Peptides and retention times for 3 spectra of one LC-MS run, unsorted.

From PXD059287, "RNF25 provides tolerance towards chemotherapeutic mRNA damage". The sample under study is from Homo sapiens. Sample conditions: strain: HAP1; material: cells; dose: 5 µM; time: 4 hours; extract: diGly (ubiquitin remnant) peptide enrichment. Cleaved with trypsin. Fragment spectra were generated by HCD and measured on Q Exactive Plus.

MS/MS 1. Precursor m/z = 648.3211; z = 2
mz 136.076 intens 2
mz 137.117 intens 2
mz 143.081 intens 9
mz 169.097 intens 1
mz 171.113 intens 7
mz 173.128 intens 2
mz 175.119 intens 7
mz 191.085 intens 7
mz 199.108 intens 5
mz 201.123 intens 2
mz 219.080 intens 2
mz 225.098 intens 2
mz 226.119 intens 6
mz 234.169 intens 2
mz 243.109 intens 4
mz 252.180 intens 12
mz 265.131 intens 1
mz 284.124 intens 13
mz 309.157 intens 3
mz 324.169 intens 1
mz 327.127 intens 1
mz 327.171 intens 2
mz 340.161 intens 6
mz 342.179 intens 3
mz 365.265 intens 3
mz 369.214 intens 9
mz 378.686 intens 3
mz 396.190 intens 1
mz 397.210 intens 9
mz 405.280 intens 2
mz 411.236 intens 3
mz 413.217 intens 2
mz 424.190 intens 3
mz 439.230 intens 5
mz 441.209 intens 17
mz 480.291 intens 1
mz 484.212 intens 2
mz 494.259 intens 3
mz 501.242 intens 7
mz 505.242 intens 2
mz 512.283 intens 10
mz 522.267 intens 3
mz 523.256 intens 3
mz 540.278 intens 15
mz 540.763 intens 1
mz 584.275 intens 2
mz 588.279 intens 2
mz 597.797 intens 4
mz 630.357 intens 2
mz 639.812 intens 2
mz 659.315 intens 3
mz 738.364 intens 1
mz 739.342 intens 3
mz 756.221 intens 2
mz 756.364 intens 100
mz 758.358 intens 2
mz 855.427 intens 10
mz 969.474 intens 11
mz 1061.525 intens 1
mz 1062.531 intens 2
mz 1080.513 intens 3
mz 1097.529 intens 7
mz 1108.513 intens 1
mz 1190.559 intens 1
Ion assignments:
- 169.097: internal PA
- 171.113: a2
- 175.119: y1
- 199.108: b2
- 226.119: internal PQ
- 243.109: internal QN
- 309.157: b3-H2O
- 327.171: b3
- 340.161: internal PQN
- 342.179: internal QNV
- 378.686: y8 2+
- 413.217: a4
- 439.230: internal PQNV
- 441.209: b4
- 484.212: y5-NH3
- 501.242: y5
- 512.283: a5
- 522.267: b5-H2O
- 523.256: b5-NH3
- 540.278: b5
- 588.279: y6
- 597.797: y12 2+
- 639.812: precursor-NH3 2+
- 659.315: y7
- 739.342: y8-NH3
- 756.364: y8
- 855.427: y9
- 969.474: y10
- 1080.513: y11-NH3
- 1097.529: y11
Peptide candidates:
1) TPQNVPASPGGDR, very high, 99%
RT (min): 24.6

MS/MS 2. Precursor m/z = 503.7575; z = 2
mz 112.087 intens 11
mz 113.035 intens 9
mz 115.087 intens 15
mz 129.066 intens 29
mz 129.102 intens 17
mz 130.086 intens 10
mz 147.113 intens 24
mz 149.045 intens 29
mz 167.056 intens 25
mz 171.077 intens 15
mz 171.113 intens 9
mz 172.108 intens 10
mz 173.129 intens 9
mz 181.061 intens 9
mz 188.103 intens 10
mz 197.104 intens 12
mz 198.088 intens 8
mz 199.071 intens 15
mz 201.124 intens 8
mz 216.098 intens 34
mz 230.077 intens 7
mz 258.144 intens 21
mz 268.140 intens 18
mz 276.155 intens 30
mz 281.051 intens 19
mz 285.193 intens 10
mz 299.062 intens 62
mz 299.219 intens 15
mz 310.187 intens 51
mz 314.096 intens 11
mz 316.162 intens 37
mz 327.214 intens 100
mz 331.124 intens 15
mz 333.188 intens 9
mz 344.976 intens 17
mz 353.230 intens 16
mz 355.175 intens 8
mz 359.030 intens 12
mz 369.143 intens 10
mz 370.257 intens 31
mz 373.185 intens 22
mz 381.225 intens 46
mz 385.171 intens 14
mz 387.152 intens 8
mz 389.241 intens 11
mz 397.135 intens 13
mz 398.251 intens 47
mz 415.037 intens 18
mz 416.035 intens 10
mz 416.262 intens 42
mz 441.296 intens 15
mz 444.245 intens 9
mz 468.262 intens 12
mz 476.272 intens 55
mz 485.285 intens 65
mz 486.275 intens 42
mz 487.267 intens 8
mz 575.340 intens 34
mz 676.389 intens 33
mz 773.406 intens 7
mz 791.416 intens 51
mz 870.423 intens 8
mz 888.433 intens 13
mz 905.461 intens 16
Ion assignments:
- 129.102: y1-H2O
- 130.086: y1-NH3
- 147.113: y1
- 188.103: a2
- 198.088: b2-H2O
- 199.071: b2-NH3
- 216.098: b2
- 258.144: y2-H2O
- 276.155: y2
- 314.096: b3-NH3
- 331.124: b3
- 389.241: y3
- 476.272: y4
- 575.340: y5
- 676.389: y6
- 773.406: y7-H2O
- 791.416: y7
- 888.433: y8-NH3
- 905.461: y8
Peptide candidates:
1) TNDTVSIEK, very high, 99%
RT (min): 25.6

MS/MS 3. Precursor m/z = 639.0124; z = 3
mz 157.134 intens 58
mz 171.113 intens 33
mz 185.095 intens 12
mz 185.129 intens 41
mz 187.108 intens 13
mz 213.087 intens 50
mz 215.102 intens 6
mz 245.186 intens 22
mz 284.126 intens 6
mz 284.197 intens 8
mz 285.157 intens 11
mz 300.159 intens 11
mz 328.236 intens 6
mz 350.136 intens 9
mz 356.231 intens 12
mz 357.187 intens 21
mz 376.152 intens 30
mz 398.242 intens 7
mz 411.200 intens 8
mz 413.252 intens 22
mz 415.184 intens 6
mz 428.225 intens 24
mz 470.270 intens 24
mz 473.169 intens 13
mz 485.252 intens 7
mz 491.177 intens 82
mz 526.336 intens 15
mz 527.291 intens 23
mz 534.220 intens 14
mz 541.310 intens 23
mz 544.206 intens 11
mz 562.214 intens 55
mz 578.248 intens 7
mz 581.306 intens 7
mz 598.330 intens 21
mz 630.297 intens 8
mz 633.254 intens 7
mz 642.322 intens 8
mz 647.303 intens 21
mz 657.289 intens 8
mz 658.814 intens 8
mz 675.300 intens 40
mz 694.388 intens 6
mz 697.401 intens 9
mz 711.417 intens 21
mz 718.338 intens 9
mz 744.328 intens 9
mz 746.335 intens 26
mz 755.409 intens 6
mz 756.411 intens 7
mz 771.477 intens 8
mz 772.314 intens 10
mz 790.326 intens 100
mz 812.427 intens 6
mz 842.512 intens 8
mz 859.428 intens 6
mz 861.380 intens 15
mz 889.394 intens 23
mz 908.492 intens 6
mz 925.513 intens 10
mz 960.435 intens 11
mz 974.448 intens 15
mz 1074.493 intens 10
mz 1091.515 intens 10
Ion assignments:
- 157.134: a2
- 185.129: b2
- 245.186: y2
- 284.126: internal APD
- 284.197: y3-H2O
- 285.157: internal VAN
- 350.136: internal YDA
- 376.152: internal PDY
- 413.252: internal K(gg)IG
- 415.184: internal DALD
- 428.225: internal ANK(gg)
- 470.270: internal NK(gg)I
- 491.177: internal PDYD
- 526.336: internal K(gg)IGI
- 527.291: internal VANK(gg)
- 541.310: internal ANK(gg)I
- 562.214: internal PDYDA
- 647.303: a6
- 657.289: b6-H2O
- 675.300: b6
- 718.338: a7
- 746.335: b7
- 771.477: y6
- 842.512: y7
- 859.428: b8
- 974.448: b9
Peptide candidates:
1) LAPDYDALDVANK(gg)IGII, very high, 99%
RT (min): 79.0